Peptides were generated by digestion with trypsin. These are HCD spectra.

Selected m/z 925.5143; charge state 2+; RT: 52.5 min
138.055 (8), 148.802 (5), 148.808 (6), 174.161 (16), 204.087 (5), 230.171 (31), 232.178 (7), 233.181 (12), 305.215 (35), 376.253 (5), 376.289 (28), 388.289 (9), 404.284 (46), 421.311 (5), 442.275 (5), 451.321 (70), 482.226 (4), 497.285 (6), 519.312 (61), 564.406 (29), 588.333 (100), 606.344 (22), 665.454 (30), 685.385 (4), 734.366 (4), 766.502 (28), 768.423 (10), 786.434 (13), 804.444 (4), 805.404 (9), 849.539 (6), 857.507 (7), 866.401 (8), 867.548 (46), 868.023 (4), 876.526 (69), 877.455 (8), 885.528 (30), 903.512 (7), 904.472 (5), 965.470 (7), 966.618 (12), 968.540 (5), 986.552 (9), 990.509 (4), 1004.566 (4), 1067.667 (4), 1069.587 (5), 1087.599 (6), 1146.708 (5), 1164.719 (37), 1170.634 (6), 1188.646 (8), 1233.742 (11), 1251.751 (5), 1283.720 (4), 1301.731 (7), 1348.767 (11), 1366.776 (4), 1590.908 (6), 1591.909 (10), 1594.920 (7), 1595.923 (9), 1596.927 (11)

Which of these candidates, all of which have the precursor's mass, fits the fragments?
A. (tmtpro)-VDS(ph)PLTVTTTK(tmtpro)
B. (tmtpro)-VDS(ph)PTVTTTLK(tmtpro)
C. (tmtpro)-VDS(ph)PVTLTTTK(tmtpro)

The answer is B. Totals of matched b and y ions: 5 for A, 10 for B and 6 for C.

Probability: 0.99
What each peak is: tag ion = 305.215; a1 = 376.289; b1 = 404.284; y1 = 451.321; b2 = 519.312; y2 = 564.406; b3-H3PO4 = 588.333; y3 = 665.454; b4-H3PO4 = 685.385; y4 = 766.502; b5-H3PO4 = 786.434; y5-H2O = 849.539; b5-H2O = 866.401; y5 = 867.548; parent-H3PO4^2+ = 876.526; b6-H2O = 965.470; y6 = 966.618; b7-H3PO4 = 986.552; y7 = 1067.667; b8-H3PO4 = 1087.599; y8-H2O = 1146.708; y8 = 1164.719; b9-H3PO4 = 1188.646; y9-H3PO4 = 1233.742; b10-H3PO4 = 1301.731; y10-H3PO4 = 1348.767